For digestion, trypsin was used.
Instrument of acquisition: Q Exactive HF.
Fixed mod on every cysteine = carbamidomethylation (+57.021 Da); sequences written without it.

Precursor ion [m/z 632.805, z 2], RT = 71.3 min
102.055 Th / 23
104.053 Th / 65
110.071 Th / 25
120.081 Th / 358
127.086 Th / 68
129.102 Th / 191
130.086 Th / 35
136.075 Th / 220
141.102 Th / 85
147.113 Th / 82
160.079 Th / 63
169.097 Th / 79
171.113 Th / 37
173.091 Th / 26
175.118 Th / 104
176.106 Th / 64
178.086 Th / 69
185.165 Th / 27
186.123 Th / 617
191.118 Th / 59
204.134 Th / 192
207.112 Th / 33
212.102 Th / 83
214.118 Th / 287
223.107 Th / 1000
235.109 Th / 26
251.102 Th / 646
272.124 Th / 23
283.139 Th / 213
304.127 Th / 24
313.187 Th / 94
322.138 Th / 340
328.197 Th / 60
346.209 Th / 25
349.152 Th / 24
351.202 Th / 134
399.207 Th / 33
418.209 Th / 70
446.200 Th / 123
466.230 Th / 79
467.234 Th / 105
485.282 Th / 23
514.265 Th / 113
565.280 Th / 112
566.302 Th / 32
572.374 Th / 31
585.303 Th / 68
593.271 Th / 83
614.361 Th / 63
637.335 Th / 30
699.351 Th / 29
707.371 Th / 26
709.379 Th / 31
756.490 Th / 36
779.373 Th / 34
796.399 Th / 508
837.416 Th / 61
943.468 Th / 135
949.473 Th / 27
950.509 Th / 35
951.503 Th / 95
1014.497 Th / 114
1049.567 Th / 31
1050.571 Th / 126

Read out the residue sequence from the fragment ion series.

Precursor m/z = 632.805, charge = 2+, neutral mass = 1263.595 Da.

y series from the C-terminal end, starting value H2O + H+ (19.018):
y1 147.113: +128.095 = K
y2 204.134: +57.021 = G
y3 351.202: +147.068 = F
y4 514.265: +163.063 = Y
y5 585.303: +71.038 = A
y6 699.351: +114.048 = N
y7 796.399: +97.048 = P
y8 943.468: +147.069 = F
y9 1014.497: +71.029 = A
MH+ - last y ion: 250.11 = a gap that fits S + Y (order open)

b ladder (N-terminus first), start = proton (1.007):
b2 251.102: +250.095 = a gap that fits S + Y (order open)
b3 322.138: +71.036 = A

Together the steps give {250.095}AFPNAYFGK, with each open stretch written as its mass.

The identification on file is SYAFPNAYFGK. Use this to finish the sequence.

250.095 = SY (calculated 250.095)
Its calculated mass is 1263.592 Da, and the precursor gives 1263.595.

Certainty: 0.99
Assigned peaks:
147.113 y1
204.134 y2
351.202 y3
514.265 y4
585.303 y5
699.351 y6
796.399 y7
943.468 y8
1014.497 y9
251.102 b2
322.138 b3
129.102 y1-H2O
130.086 y1-NH3
186.123 y2-H2O
779.373 y7-NH3
304.127 b3-H2O
223.107 a2
207.112 internal-YA-CO
212.102 internal-PN
235.109 internal-YA
283.139 internal-PNA
349.152 internal-NAY
446.200 internal-PNAY
593.271 internal-PNAYF
120.081 imm F
136.075 imm Y